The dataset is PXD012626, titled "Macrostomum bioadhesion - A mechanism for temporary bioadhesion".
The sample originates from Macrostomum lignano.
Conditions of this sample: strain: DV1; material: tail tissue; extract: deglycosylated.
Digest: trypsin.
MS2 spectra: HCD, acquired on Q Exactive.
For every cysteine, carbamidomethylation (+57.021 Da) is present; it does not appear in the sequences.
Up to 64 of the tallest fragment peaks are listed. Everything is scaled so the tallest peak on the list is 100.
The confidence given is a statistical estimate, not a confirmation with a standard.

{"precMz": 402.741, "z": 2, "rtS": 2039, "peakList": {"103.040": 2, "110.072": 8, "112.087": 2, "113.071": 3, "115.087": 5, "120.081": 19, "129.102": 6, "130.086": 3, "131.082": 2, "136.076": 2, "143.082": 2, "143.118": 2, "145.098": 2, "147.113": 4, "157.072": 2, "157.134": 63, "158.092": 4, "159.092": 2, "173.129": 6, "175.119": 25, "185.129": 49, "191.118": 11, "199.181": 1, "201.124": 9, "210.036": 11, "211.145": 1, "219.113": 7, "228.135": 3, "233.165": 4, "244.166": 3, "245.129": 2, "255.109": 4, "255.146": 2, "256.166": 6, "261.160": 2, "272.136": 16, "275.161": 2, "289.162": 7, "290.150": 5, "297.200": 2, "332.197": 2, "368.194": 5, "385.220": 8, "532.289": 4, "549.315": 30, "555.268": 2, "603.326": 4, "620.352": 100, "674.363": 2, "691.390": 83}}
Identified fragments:
| m/z | ion |
|---|---|
| 175.119 | y1 |
| 289.162 | y2 |
| 549.315 | y4 |
| 275.161 | y4^2 |
| 620.352 | y5 |
| 691.390 | y6 |
| 185.129 | b2 |
| 256.166 | b3 |
| 158.092 | y1-17 |
| 272.136 | y2-17 |
| 532.289 | y4-17 |
| 603.326 | y5-17 |
| 674.363 | y6-17 |
| 385.220 | b4-18 |
| 157.134 | a2 |
| 115.087 | int AA-28 |
| 143.082 | int AA |
| 191.118 | int AF-28 |
| 219.113 | int AF |
| 228.135 | int LN |
| 233.165 | int FL-28 |
| 261.160 | int FL |
| 290.150 | int AAF |
| 332.197 | int AFL |
| 112.087 | R-17 immonium |
| 120.081 | F immonium |
Proposed sequence: IAAFLNR
P(correct): 95%
Mods: none
Molecular formula: C37H61N11O9
Matched intensity: 84%
Bonds covered: 5 of 6
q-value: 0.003
Observed mass: 803.467 Da